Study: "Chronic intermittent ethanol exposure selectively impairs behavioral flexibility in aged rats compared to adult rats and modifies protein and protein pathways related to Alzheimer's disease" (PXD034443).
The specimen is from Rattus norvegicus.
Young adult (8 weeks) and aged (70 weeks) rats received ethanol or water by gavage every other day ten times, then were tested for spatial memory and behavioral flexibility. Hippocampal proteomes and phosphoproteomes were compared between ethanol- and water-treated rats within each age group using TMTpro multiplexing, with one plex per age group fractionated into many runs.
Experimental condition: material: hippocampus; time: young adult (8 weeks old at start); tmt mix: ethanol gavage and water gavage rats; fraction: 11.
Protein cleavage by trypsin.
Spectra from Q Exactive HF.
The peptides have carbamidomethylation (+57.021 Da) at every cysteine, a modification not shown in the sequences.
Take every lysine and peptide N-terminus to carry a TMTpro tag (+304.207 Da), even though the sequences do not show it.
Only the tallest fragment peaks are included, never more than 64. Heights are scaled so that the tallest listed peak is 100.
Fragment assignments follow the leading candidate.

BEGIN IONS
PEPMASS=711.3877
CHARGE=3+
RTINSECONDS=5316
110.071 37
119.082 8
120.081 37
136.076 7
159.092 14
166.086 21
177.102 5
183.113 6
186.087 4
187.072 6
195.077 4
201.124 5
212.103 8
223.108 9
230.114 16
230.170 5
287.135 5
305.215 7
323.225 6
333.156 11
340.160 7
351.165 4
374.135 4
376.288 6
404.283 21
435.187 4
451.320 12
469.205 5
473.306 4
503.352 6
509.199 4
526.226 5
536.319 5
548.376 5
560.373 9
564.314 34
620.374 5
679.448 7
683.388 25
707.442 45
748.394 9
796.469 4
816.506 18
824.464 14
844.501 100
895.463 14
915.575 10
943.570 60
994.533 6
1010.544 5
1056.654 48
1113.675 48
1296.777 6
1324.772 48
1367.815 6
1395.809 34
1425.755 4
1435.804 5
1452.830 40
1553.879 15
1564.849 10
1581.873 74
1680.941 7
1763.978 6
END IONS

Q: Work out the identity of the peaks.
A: 110.071 (Imm-H); 120.081 (Imm-F); 166.086 (y1+); 183.113 (int VT-H2O); 186.087 (int NA); 187.072 (int GE); 201.124 (int VT); 212.103 (int PN); 223.108 (y2+); 230.114 (int TQ); 287.135 (int TQG); 305.215 (tag ion); 333.156 (y3-H2O+); 340.160 (int GPNA); 351.165 (y3+); 376.288 (a1+); 404.283 (b1+); 435.187 (y4-NH3+); 469.205 (int PNAGE); 503.352 (b2+); 560.373 (b3+); 679.448 (a4+); 707.442 (b4+); 816.506 (a5+); 844.501 (b5+); 915.575 (a6+); 943.570 (b6+); 1056.654 (b7+); 1113.675 (b8+); 1296.777 (a10+); 1324.772 (b10+); 1367.815 (a11+); 1395.809 (b11+); 1435.804 (b12-NH3+); 1452.830 (b12+); 1553.879 (a13+); 1564.849 (b13-NH3+); 1581.873 (b13+); 1680.941 (b14+); 1763.978 (b15-H2O+)

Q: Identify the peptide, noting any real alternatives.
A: VVGFHVLGPNAGEVTQGF (0.99)

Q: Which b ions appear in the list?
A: b1, b2, b3, b4, b5, b6, b7, b8, b10, b11, b12, b13 and b14.